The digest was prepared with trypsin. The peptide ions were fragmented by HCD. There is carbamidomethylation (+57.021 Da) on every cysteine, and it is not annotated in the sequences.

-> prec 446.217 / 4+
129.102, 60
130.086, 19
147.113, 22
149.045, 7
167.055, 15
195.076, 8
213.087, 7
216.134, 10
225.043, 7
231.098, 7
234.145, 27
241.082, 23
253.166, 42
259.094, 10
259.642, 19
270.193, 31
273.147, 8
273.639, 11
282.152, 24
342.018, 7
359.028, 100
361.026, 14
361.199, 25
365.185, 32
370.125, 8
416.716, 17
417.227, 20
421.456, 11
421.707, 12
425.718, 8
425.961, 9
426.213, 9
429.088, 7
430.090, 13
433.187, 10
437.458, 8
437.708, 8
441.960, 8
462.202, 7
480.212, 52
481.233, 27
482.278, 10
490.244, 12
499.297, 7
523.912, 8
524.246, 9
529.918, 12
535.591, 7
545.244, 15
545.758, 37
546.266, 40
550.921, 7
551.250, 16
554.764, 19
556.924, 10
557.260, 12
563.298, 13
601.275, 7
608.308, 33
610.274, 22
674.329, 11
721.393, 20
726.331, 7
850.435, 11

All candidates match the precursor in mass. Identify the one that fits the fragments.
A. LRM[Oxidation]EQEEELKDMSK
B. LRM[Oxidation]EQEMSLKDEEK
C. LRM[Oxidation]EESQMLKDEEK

The answer is A, LRM[Oxidation]EQEEELKDMSK. Matched b and y ions stand at 17 for A, 9 for B and 6 for C.

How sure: 99%
Identified fragments:
  129.10 y1-H2O
  130.09 y1-NH3
  147.11 y1
  216.13 y2-H2O
  231.10 internal EE-CO
  234.15 y2
  241.08 internal EE-H2O
  253.17 b2-NH3
  259.09 internal EE
  270.19 b2
  273.64 b4++
  361.20 y6++
  365.19 y3
  416.72 y7-H2O++
  417.23 b3
  425.72 y7++
  433.19 internal RM[Oxidation]E
  441.96 precursor-NH3++++
  462.20 y4-H2O
  480.21 y4
  481.23 y8-H2O++
  490.24 y8++
  545.76 y9-H2O++
  546.27 b4
  554.76 y9++
  556.92 y13+++
  557.26 y13+++ 13C
  608.31 y5
  610.27 y10-NH3++
  674.33 b5
  721.39 y6
  850.44 y7